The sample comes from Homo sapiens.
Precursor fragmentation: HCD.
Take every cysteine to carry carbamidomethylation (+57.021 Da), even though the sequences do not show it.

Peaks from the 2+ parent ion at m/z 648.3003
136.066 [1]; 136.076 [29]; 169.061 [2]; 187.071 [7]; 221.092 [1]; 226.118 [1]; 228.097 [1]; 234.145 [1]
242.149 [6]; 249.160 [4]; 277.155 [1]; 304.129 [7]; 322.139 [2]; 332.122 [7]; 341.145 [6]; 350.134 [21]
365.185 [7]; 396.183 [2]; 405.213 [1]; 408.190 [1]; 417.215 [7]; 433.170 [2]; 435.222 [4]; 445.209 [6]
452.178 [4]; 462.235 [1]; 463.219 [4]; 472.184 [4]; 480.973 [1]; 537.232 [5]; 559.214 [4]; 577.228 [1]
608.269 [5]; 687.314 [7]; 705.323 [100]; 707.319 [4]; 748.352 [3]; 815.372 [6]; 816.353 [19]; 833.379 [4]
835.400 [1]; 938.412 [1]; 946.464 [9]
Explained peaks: 234.15: y2+ +SK, 365.19: y3+ +M, 537.23: y5+ +GD, 608.27: y6+ +A, 705.32: y7+ +P, 833.38: y8+ +Q, 946.46: y9+ +L, 187.07: b2+ +EG, 350.13: b3+ +Y, 463.22: b4+ +L, 687.31: y7-H2O+, 815.37: y8-H2O+, 816.35: y8-NH3+, 408.19: y8-H2O++, 169.06: b2-H2O+, 332.12: b3-H2O+, 445.21: b4-H2O+, 322.14: a3+, 435.22: a4+, 221.09: internal GY, 226.12: internal QP, 242.15: internal LQ, 249.16: internal YL-CO, 277.16: internal YL, 341.15: internal PAGD, 405.21: internal YLQ, 462.24: internal GYLQ, 472.18: internal PAGDM, 559.21: internal PAGDMS, 136.08: Imm-Y
Possible identities: {"EGYLQPAGDMSK": "99%"}
PTMs: none
Molecular formula: C55H86N14O20S
Monoisotopic mass: 1294.5864 Da
Error: -0.2 ppm
Share of listed intensity explained: 88%
Bond coverage: 8 of 11
From protein: Pleckstrin (PLEK, P08567)
Stretches of unproven order: E1-G2, G8-D9, S11-K12